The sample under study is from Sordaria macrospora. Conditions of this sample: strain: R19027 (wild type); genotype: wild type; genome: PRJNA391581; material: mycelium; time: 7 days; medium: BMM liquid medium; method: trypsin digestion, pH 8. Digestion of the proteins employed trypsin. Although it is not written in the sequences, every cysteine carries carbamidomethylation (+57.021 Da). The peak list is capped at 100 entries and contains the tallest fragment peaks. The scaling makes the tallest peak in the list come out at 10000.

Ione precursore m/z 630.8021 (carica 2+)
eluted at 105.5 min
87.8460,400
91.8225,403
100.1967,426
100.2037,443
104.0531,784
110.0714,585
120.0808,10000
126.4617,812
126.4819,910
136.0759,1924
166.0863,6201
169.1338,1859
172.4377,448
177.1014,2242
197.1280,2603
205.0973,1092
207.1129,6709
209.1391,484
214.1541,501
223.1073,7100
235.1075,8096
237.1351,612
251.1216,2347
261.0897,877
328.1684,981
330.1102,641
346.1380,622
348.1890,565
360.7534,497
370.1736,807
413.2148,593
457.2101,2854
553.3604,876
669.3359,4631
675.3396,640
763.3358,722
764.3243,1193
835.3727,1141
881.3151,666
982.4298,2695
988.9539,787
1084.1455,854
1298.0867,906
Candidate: AYLPVMESFGF, very high, 99%
Modified residues: none
Molecular formula: C61H85N11O16S
Theoretical neutral mass: 1259.5896 Da
Intensity explained: 65%
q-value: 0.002
Protein's organism: Sordaria macrospora
Neutral mass: 1259.590 Da
Cleavage: one end was not made by the enzyme
Annotated peaks:
- 104.0531: imm M
- 120.0808: imm F
- 136.0759: imm Y
- 166.0863: y1
- 169.1338: int(PV-28)
- 197.1280: int(PV)
- 205.0973: y2-18
- 207.1129: a2
- 223.1073: y2
- 235.1075: b2
- 261.0897: int(ME)
- 328.1684: int(PVM)
- 348.1890: b3
- 370.1736: y3
- 457.2101: y4